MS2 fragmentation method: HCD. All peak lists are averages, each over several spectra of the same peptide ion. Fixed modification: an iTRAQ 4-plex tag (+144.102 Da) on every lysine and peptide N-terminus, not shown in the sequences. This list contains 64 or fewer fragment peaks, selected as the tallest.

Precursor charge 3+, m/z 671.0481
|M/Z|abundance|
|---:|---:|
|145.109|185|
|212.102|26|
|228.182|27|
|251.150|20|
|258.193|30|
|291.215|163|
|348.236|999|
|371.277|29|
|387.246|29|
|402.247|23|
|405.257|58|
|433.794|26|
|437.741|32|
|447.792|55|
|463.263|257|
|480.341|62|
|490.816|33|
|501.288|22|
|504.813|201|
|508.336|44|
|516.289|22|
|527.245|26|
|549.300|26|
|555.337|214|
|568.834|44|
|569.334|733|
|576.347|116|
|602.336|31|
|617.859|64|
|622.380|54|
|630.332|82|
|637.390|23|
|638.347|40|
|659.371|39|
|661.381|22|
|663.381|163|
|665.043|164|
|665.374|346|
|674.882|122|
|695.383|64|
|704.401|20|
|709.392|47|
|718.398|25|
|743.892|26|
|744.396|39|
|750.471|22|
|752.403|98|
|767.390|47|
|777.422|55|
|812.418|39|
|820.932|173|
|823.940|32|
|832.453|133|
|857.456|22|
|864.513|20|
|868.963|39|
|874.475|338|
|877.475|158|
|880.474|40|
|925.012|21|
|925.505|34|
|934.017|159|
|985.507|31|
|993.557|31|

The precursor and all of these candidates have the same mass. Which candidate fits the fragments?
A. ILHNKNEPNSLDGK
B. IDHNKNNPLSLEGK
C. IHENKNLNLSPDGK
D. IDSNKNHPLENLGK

A (ILHNKNEPNSLDGK).

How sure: 0.99
Annotated peaks:
  145.109 whole tag
  212.102 internal PN
  251.150 internal LH
  258.193 b1
  291.215 y1
  348.236 y2
  371.277 b2
  387.246 internal NK
  437.741 y7 2+
  447.792 b5 2+
  463.263 y3
  480.341 a3
  501.288 internal NKN
  504.813 b6 2+
  508.336 b3
  516.289 internal KNE
  527.245 internal PNSLD
  569.334 b7 2+
  576.347 y4
  617.859 b8 2+
  622.380 b4
  630.332 internal NKNE
  637.390 internal LHNK
  638.347 internal HNKN
  663.381 y5
  665.043 p-H2O 3+
  665.374 p-NH3 3+
  674.882 b9 2+
  695.383 y10 2+
  709.392 b10-H2O 2+
  718.398 b10 2+
  743.892 y11-NH3 2+
  744.396 y11-NH3 2+ iso1
  752.403 y11 2+
  777.422 y6
  812.418 y12-NH3 2+
  820.932 y12 2+
  823.940 b12-NH3 2+
  832.453 b12 2+
  857.456 y7-NH3
  868.963 y13-NH3 2+
  874.475 y7
  877.475 y13 2+
  985.507 y8-H2O